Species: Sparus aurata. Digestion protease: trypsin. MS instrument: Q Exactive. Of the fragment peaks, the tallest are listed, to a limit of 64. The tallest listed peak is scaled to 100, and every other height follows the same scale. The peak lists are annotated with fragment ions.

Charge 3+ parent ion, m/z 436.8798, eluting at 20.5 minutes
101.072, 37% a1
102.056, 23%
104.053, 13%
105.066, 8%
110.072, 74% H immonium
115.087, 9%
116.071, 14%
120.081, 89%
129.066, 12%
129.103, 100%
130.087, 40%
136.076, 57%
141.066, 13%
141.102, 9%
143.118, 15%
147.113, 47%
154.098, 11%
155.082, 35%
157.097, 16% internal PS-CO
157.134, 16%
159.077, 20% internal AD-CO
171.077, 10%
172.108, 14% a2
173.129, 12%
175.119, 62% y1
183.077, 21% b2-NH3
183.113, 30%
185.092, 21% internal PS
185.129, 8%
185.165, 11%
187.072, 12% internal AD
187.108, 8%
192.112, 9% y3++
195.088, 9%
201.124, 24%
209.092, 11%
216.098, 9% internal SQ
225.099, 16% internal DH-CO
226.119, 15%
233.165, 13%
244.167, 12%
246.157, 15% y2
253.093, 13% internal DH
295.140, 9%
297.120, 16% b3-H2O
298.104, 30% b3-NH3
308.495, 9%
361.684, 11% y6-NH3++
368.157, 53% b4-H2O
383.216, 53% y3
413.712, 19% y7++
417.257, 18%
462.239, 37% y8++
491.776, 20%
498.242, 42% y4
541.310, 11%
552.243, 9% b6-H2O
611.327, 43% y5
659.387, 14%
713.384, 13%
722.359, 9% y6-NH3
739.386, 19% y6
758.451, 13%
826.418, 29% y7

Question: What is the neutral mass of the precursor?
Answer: From (m/z − 1.00728) × 3 we get 1307.618 Da.

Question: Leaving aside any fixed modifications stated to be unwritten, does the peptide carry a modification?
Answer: No modifications to list.

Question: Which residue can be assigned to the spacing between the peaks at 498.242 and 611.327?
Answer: A residue mass of 113.084, that of leucine or isoleucine (L/I), matches the observed gap of 113.085.

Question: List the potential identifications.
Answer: QADAPSQLDHAR
Reliability: 0.99
Close rivals: -

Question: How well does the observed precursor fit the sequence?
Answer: Against the calculated m/z of 436.8812, the error is -3.2 ppm.

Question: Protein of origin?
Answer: Apolipoprotein A-I (apoa1, O42175), residues 22 to 33 (shared; other genes: 1).

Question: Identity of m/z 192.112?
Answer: The identity of the m/z 192.112 peak is y3++: the last 3 residues (HAR), charge 2+.